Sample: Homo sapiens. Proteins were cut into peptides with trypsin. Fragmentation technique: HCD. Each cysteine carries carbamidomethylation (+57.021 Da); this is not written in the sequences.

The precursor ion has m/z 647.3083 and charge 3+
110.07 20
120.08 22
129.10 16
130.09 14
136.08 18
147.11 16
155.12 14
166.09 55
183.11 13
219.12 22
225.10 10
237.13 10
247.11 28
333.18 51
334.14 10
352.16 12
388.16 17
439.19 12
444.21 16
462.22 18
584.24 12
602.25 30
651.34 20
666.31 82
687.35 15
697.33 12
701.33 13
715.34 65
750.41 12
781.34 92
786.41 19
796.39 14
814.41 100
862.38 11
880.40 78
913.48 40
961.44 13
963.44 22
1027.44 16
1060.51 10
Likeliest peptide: YSHVDLVVM(+15.99)VDGFEGEK, firm, 99%
PTMs: oxidation on M9; Formula: C86H130N20O29S; Matched intensity: 85%; Backbone bonds with an ion: 11 of 16; Source protein: Serine--tRNA ligase, cytoplasmic (SARS1, P49591); Protein positions: 168-184; Precursor neutral mass: 1938.903 Da; Order not shown by the fragments: Y1-H3, V4-D5, G12-F13, G15-E16
Assigned peaks:
147.11  y1
333.18  y3
462.22  y4
666.31  y6
781.34  y7
880.40  y8
1027.44  y9
388.16  b3
602.25  b5
715.34  b6
814.41  b7
913.48  b8
1060.51  b9
129.10  y1-H2O
130.09  y1-NH3
444.21  y4-H2O
963.44  y9-CH4SO
584.24  b5-H2O
697.33  b6-H2O
796.39  b7-H2O
687.35  a6
786.41  a7
219.12  int VM(+15.99)-CO
225.10  int SH
237.13  int HV
247.11  int VM(+15.99)
352.16  int HVD
439.19  int SHVD
110.07  H immonium
120.08  F immonium
136.08  Y immonium